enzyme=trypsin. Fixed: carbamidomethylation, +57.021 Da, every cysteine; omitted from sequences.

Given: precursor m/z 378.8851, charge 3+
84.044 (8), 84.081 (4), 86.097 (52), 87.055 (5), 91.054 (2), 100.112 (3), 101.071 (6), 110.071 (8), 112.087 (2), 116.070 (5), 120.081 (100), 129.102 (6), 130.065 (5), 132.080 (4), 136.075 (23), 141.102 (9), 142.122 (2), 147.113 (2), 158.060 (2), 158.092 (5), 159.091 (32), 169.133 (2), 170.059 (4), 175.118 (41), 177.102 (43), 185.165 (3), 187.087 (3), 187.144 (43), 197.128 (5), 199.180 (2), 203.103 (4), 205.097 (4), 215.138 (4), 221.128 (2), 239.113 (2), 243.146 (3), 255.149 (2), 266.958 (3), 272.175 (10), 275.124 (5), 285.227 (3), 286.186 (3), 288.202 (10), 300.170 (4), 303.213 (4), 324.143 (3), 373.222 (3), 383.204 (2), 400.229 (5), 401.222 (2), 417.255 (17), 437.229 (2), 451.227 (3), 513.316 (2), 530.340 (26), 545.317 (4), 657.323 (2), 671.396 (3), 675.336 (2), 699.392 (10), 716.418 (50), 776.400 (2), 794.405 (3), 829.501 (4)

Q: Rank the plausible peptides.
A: GFTLWINKR 99%

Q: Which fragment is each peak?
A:
120.08	imm(F)
86.10	imm(L/I)
716.42	y(5)
187.14	internal TL-CO
177.10	a(2)
175.12	y(1)
159.09	imm(W)
530.34	y(4)
417.26	y(3)
272.18	internal LW-CO
699.39	y(5)-NH3
197.13	internal TL-H2O
400.23	y(3)-NH3
158.09	y(1)-NH3
87.06	imm(N)
215.14	internal TL
84.08	imm(K-NH3)
829.50	y(6)
205.10	b(2)
303.21	y(2)
300.17	internal LW
243.15	internal NK
187.09	b(2)-H2O
286.19	y(2)-NH3
513.32	y(4)-NH3
112.09	imm(R-NH3)

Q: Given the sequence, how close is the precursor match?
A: The computed m/z is 378.8855; the error is therefore -1.0 ppm.

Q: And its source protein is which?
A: Fimbrin (FM, Q26574), residues 116 to 124; number of other genes with the same peptide: 1.